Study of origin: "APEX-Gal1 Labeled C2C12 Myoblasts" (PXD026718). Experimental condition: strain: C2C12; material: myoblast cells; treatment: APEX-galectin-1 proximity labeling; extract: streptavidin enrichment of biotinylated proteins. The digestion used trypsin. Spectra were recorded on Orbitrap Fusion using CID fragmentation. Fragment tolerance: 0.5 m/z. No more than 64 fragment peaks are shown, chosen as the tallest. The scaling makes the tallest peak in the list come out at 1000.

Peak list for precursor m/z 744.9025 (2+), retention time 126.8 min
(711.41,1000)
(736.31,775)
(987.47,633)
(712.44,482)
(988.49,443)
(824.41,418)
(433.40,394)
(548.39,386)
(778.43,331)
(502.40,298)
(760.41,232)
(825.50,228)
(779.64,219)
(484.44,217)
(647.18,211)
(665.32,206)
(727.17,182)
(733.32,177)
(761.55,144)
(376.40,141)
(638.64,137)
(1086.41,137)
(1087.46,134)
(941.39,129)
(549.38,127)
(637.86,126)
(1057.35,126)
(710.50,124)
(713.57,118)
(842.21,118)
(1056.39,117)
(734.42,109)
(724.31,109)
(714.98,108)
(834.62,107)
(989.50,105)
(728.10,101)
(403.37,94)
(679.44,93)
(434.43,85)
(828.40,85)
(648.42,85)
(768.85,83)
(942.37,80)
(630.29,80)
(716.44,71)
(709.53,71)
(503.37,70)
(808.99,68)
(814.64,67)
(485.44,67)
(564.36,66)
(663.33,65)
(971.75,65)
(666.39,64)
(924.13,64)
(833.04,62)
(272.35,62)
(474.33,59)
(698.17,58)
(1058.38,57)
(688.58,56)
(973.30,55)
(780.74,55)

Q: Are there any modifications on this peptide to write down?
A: Yes. To report: a TMT 6/10/11-plex tag on K11.

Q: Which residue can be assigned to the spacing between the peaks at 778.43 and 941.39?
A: Between the peaks lies a gap of 162.96, matching tyrosine (Y), for which the residue mass is 163.06.

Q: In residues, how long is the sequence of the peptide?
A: 11 amino acid residues.

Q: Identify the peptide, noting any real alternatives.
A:
#1 TLGMVYIYDGK(tmt)	99%

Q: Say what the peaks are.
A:
272.35  b3
376.40  y1
403.37  b4
433.40  y2
434.43  y2 isotope
474.33  a5
502.40  b5
503.37  b5 isotope
548.39  y3
549.38  y3 isotope
637.86  y9++
665.32  b6
666.39  b6 isotope
711.41  y4
712.44  y4 isotope
736.31  precursor-H2O++
760.41  b7-H2O
761.55  b7-H2O isotope
778.43  b7
824.41  y5
825.50  y5 isotope
941.39  b8
942.37  b8 isotope
987.47  y6
988.49  y6 isotope
1056.39  b9
1086.41  y7